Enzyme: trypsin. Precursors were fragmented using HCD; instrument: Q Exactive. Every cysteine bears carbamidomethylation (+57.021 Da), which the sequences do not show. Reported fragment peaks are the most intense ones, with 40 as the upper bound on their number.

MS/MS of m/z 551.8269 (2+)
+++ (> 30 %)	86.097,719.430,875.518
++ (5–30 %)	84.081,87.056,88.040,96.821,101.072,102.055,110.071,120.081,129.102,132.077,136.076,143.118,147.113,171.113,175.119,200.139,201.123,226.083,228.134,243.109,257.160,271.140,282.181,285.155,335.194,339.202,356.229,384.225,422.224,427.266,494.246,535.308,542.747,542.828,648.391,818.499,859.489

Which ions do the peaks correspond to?
147.113 y(1)+ +K, 335.194 y(3)+ +TS, 422.224 y(4)+ +S, 535.308 y(5)+ +I, 648.391 y(6)+ +I, 719.430 y(7)+ +A, 818.499 y(8)+ +V, 875.518 y(9)+ +G, 228.134 b(3)+ +GGL, 285.155 b(4)+ +G, 384.225 b(5)+ +V, 129.102 y(1)-H2O+, 87.056 a(2)+, 200.139 a(3)+, 257.160 a(4)+, 356.229 a(5)+, 143.118 int GL-CO, 171.113 int GL, 201.123 int IS, 84.081 Imm-K-NH3, 86.097 Imm-L/I

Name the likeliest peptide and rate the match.
GGLGVAIISTSK
Match confidence: firm
Alternatives: none found